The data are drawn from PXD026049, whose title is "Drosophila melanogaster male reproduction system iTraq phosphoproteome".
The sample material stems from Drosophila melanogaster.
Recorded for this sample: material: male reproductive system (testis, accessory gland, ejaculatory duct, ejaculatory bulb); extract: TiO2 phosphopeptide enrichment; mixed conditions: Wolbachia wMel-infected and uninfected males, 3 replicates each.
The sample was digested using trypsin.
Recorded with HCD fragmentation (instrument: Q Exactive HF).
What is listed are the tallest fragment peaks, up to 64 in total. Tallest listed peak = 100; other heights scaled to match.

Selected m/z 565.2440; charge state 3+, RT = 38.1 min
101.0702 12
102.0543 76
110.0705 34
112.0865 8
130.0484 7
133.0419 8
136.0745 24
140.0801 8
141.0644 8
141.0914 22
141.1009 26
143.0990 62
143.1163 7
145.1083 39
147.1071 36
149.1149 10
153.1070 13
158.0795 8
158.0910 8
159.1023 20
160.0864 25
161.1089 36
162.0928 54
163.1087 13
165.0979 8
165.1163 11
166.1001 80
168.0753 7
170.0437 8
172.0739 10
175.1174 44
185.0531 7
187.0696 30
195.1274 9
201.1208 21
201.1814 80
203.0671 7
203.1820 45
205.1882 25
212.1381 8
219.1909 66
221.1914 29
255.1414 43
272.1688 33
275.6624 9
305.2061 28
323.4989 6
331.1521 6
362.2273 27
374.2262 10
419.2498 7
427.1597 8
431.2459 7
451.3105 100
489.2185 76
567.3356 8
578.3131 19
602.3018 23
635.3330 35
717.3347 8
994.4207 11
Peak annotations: y1 (175.1174); y2 (272.1688); y4 (489.2185); y5 (602.3018); b1 (362.2273); y1-NH3 (158.0910); y2-NH3 (255.1414); b3-H3PO4 (578.3131); b4-H3PO4 (635.3330); immonium E (102.0543); immonium R-NH3 (112.0865); immonium C(cam) (133.0419)
Ranked matches: {"[iTRAQ8plex]-GS[Phospho]FGEDDLGC[Carbamidomethyl]PR": "99%"}
Elemental formula: C60[13C]7H105N19[15N]O27PS
Calculated mass: 1692.7122 Da
Mass error: -1.2 ppm
Bond coverage: 5 of 11
Protein match: Uncharacterized protein (Dmel\CG2871, Q9W4G9)
Neutral mass: 1692.710 Da
Residues the ladder does not order: S2-D7, G9-C10